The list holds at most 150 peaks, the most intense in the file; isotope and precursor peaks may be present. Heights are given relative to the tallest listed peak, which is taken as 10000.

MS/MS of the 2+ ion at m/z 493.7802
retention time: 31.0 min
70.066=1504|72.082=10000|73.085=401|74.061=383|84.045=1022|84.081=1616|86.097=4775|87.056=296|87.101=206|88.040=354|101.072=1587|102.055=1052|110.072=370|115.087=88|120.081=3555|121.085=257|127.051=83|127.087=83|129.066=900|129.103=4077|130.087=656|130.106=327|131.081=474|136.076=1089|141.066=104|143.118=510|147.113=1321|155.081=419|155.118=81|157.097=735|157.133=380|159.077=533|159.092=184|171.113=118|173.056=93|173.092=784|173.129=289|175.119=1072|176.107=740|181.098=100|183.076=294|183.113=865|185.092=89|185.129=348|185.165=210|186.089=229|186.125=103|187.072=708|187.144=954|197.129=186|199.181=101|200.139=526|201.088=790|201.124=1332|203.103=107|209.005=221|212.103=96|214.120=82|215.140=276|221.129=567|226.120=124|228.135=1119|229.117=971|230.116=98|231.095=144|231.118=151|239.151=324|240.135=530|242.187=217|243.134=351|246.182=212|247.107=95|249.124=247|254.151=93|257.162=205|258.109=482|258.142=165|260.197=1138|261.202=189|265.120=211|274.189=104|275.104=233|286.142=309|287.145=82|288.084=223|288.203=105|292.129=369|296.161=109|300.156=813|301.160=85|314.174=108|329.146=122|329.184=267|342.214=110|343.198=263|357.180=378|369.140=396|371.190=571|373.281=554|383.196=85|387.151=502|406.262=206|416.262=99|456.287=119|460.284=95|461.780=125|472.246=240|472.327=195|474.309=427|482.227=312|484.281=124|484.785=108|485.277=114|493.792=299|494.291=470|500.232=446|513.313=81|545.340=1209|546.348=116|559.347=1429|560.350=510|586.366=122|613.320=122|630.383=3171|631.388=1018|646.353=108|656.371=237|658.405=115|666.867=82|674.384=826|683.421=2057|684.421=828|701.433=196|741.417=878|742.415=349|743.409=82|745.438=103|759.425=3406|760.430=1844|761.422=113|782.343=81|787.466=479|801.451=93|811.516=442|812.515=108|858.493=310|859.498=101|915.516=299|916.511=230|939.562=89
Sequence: AGVEAGEILK
P(correct): 99%
Alternative assignments: none found
Mods: none
Calculated monoisotopic mass: 985.5444 Da
Mass error: +1.5 ppm
Matched intensity: 63%
Cleavages seen: 8 of 9
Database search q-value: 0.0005
Residues whose order the peaks leave open: G6-E7
Marked peaks: y(1) at 147.113, y(2) at 260.197, y(3) at 373.281, y(5) at 559.347, y(6) at 630.383, y(7) at 759.425, y(8) at 858.493, y(9) at 915.516, b(2) at 129.066, b(3) at 228.135, b(4) at 357.180, y(1)-H2O at 129.103, y(1)-NH3 at 130.087, y(2)-H2O at 242.187, y(7)-H2O at 741.417, a(2) at 101.072, a(3) at 200.139, a(4) at 329.184, internal GV at 157.097, internal GE-CO at 159.077, internal EA-CO at 173.092, internal EA-H2O at 183.076, internal GE at 187.072, internal EA at 201.088, internal VE-CO at 201.124, internal EI-CO at 215.140, internal VE at 229.117, internal EI at 243.134, internal EAG at 258.109, internal GVE at 286.142, internal VEA at 300.156, internal AGEI at 371.190, internal EAGE at 387.151, imm V at 72.082, imm E-H2O at 84.045, imm K-NH3 at 84.081, imm L/I at 86.097, imm E at 102.055, imm V M+1 at 73.085, imm L/I M+1 at 87.101, y(1)-H2O M+1 at 130.106, y(2) M+1 at 261.202, internal GVE M+1 at 287.145, internal VEA M+1 at 301.160, y(5) M+1 at 560.350, y(6) M+1 at 631.388, y(7)-H2O M+1 at 742.415, y(7) M+1 at 760.430, y(8) M+1 at 859.498, y(9) M+1 at 916.511
Apparently also in the isolation window: FTEYQKPGLLQR, 3+, precursor 493.94. Ions: y(1) at 175.119, b(2) at 249.124, y(3) at 416.262, y(5) at 586.366, y(6) at 683.421, y(7) at 811.516

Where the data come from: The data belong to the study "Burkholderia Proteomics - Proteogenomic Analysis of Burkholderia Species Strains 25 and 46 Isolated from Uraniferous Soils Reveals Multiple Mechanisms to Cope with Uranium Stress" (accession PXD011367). The sample comes from Burkholderia sp. H5.7(2011). Protease for the digest: trypsin. MS instrument: Q Exactive.